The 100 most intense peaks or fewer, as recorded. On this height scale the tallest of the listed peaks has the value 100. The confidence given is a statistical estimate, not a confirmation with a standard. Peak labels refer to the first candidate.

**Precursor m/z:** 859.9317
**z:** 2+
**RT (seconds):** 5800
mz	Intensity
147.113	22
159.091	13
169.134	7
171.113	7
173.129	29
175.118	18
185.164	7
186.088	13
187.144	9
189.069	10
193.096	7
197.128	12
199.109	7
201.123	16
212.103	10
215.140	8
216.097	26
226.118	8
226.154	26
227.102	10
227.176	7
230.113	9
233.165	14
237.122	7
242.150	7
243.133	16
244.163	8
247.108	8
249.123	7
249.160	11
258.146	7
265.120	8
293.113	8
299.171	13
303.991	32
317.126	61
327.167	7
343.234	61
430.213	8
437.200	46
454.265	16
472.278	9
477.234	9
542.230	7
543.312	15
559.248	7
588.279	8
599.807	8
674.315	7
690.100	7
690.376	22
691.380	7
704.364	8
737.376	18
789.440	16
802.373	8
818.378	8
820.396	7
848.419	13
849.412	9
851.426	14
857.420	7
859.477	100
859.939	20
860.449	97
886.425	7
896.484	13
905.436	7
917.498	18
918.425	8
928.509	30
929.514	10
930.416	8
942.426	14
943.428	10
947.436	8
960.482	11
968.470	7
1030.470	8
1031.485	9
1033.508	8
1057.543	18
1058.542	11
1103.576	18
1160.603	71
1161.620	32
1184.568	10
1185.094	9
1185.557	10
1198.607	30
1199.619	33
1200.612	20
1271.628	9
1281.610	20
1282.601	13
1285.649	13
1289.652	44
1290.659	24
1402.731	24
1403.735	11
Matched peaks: 343.234 [y3+], 472.278 [y4+], 543.312 [y5+], 690.376 [y6+], 789.440 [y7+], 917.498 [y8+], 1103.576 [y9+], 1160.603 [y10+], 1289.652 [y11+], 1402.731 [y12+], 189.069 [b2+], 317.126 [b3+], 430.213 [b4+], 559.248 [b5+], 930.416 [b8+], 454.265 [y4-H2O+], 1271.628 [y11-H2O+], 542.230 [b5-NH3+], 851.426 [p-NH3++], 299.171 [int GQL], 159.091 [imm W], 691.380 [y6+ 13C], 1290.659 [y11+ 13C], 1403.735 [y12+ 13C]
Best match: MGQLEGWQVFAEPKV, probability 99%
Formula: C79H119N19O22S
Calculated mass: 1717.8498 Da
Precursor error: -0.5 ppm
Intensity explained: 30%
Cleavages seen: 11 of 14
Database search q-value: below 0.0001
From protein: NADH dehydrogenase [ubiquinone] 1 alpha subcomplex subunit 11 (NDUFA11, Q8HXG6)
Residues: 127-141
Order taken from the database: M1-G2, P13-V15

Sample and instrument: Derived from Bos taurus. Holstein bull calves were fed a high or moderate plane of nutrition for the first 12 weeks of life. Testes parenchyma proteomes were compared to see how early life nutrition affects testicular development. Recorded for this sample: material: testes parenchyma. Proteins were proteolysed with trypsin. Acquired on Q Exactive with HCD.